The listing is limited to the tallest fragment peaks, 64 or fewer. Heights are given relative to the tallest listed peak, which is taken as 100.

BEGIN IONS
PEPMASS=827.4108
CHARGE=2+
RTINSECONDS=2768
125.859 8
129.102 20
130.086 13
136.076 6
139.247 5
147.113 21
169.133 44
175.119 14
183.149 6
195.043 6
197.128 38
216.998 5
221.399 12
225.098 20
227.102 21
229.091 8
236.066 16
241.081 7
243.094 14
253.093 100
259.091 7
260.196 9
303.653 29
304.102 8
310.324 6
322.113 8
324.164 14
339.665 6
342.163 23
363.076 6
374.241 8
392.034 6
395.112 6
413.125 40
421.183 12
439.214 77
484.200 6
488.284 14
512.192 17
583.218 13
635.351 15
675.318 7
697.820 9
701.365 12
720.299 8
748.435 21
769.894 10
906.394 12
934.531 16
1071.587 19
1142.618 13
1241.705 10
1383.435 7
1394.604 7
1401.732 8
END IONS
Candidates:
  DHC[Carbamidomethyl]VAHK[Carboxymethyl]LFNNLK 0.75
  another sequence or form 0.25
Precursor neutral mass: 1652.807 Da
Fragment assignments: 129.102 is y1-H2O; 130.086 is y1-NH3; 147.113 is y1; 225.098 is a2; 229.091 is internal NN; 253.093 is b2; 260.196 is y2; 324.164 is internal HK[Carboxymethyl]; 374.241 is y3; 395.112 is b3-H2O; 413.125 is b3; 484.200 is a4; 488.284 is y4; 512.192 is b4; 583.218 is b5; 635.351 is y5; 697.820 is b11^2; 701.365 is y11^2; 720.299 is b6; 748.435 is y6; 769.894 is y12^2; 906.394 is b7; 934.531 is y7; 1071.587 is y8; 1142.618 is y9; 1241.705 is y10; 1394.604 is b11; 1401.732 is y11

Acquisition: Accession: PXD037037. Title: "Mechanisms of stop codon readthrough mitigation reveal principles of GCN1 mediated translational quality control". The study covers Caenorhabditis elegans and Homo sapiens. Proteolysis was carried out with trypsin. MS2 spectra: HCD, acquired on Q Exactive HF.